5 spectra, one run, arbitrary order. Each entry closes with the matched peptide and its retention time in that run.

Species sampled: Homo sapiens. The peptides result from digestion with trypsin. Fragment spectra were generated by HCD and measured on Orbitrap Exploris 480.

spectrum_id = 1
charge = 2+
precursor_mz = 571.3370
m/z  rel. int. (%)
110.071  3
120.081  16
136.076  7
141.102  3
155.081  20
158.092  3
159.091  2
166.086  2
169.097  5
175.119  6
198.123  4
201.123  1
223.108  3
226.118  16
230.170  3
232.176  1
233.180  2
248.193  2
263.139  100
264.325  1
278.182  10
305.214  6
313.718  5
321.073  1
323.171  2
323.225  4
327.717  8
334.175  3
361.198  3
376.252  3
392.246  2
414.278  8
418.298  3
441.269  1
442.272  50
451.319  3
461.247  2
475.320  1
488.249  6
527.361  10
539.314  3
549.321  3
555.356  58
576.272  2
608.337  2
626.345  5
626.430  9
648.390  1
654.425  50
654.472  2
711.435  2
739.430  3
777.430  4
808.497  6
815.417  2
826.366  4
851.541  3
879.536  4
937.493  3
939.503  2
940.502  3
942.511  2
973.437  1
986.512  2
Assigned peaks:
166.086,y1
263.139,y2
334.175,y3
488.249,y5
442.272,b1
555.356,b2
654.425,b3
808.497,b5
879.536,b6
414.278,a1
527.361,a2
626.430,a3
851.541,a6
141.102,internal AP-CO
155.081,internal PG
169.097,internal AP
226.118,internal PGA
323.171,internal PGAP
110.071,imm H
120.081,imm F
305.214,whole tag
Possible sequences:
1. (+304.21)-HLVPGAPF [0.95]
RT: 80.2 min

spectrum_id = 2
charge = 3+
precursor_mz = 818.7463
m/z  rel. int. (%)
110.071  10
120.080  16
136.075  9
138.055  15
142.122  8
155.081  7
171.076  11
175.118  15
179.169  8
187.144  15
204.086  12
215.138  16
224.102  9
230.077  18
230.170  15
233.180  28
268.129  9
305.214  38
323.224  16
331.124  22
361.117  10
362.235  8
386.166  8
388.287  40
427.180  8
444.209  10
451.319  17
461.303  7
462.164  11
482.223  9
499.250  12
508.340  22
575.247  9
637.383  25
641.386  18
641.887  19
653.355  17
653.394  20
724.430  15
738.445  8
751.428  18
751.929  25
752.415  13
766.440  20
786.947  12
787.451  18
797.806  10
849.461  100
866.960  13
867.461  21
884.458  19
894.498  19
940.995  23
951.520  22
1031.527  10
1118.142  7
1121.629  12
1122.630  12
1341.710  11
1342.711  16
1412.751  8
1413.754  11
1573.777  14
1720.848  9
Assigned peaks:
451.319,y1
508.340,y2
637.383,y3
752.415,y4
849.461,y5
641.386,y6²⁺
751.428,y8²⁺
786.947,y9²⁺
866.960,y10²⁺
215.138,b2
444.209,b4
575.247,b5
427.180,b4-NH3
187.144,a2
331.124,internal TDN
361.117,internal DNM
462.164,internal TDNM
653.394,internal GYK(+304.21)
724.430,internal AGYK(+304.21)
120.080,imm F
136.075,imm Y
305.214,whole tag
641.887,y6²⁺+i
751.929,y8²⁺+i
787.451,y9²⁺+i
867.461,y10²⁺+i
Possible sequences:
1. ITDNMFC(+57.02)AGYK(+304.21)PDEGK(+304.21) [0.99]
RT: 65.2 min

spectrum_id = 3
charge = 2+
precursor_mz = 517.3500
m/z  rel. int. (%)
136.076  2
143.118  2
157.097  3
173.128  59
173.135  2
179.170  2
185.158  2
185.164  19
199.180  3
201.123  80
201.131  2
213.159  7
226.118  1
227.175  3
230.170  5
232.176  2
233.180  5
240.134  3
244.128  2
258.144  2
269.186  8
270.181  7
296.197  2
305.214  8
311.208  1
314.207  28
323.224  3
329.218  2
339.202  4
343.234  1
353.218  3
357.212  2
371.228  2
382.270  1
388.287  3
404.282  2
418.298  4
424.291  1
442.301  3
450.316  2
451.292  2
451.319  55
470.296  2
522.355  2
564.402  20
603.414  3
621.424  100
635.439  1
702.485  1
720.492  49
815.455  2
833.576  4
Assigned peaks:
451.319,y1
564.402,y2
621.424,y3
720.492,y4
833.576,y5
201.123,b2
314.207,b3
470.296,b5
603.414,y3-H2O
702.485,y4-H2O
296.197,b3-H2O
173.128,a2
442.301,a5
157.097,internal VG
185.164,internal IV-CO
199.180,internal LI-CO
213.159,internal IV
227.175,internal LI
270.181,internal IVG
305.214,whole tag
Possible sequences:
1. SLIVGLK(+304.21) [0.98]
RT: 71.8 min

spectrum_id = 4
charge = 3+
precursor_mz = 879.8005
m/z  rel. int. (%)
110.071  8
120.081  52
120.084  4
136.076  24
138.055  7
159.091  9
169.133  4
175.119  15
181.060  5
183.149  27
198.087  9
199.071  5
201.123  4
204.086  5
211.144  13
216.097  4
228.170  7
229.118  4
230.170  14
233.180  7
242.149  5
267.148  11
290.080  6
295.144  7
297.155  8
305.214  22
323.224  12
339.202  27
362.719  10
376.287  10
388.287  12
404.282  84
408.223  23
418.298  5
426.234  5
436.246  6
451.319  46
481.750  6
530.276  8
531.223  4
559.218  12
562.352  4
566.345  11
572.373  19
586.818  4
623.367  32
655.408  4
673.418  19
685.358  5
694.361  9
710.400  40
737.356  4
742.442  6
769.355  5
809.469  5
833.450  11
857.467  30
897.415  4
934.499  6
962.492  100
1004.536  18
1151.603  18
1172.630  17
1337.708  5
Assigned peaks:
451.319,y1
566.345,y2
623.367,y3
710.400,y4
857.467,y5
1004.536,y6
1151.603,y7
1337.708,y9
404.282,b1
572.373,b3
673.418,b4
833.450,b5
962.492,b6
1172.630,b8
655.408,b4-H2O
376.287,a1
934.499,a6
183.149,internal PI-CO
198.087,internal QS-H2O
211.144,internal PI
216.097,internal QS
242.149,internal IQ
267.148,internal FF-CO
290.080,internal C(+57.02)E
295.144,internal FF
339.202,internal PIQ
426.234,internal PIQS
559.218,internal PATC(+57.02)E
120.081,imm F
305.214,whole tag
Possible sequences:
1. (+304.21)-VPATC(+57.02)EPIQSVFFFSGDK(+304.21) [0.99]
RT: 102.3 min

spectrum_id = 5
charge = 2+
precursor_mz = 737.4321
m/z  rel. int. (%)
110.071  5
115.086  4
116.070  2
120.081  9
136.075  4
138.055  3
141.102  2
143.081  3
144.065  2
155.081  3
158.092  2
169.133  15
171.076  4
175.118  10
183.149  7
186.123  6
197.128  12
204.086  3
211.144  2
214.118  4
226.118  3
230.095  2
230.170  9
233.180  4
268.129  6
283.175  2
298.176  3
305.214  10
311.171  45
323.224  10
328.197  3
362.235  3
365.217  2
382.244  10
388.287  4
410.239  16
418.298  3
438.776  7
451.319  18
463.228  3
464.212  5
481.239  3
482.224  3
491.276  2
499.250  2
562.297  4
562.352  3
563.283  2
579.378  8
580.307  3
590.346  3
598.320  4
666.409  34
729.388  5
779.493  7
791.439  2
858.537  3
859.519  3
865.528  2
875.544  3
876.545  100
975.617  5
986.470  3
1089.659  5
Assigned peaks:
451.319,y1
579.378,y2
666.409,y3
779.493,y4
876.545,y5
438.776,y5²⁺
975.617,y6
1089.659,y7
499.250,b5
598.320,b6
562.352,y2-NH3
858.537,y5-H2O
859.519,y5-NH3
171.076,b2-H2O
268.129,b3-H2O
481.239,b5-H2O
482.224,b5-NH3
580.307,b6-H2O
169.133,internal PV-CO
183.149,internal PI-CO
186.123,internal VN-CO
197.128,internal PV
211.144,internal PI
214.118,internal VN
298.176,internal TPV
311.171,internal PVN
410.239,internal PVNV
305.214,whole tag
Possible sequences:
1. STPVNVPISQK(+304.21) [0.99]
RT: 54.3 min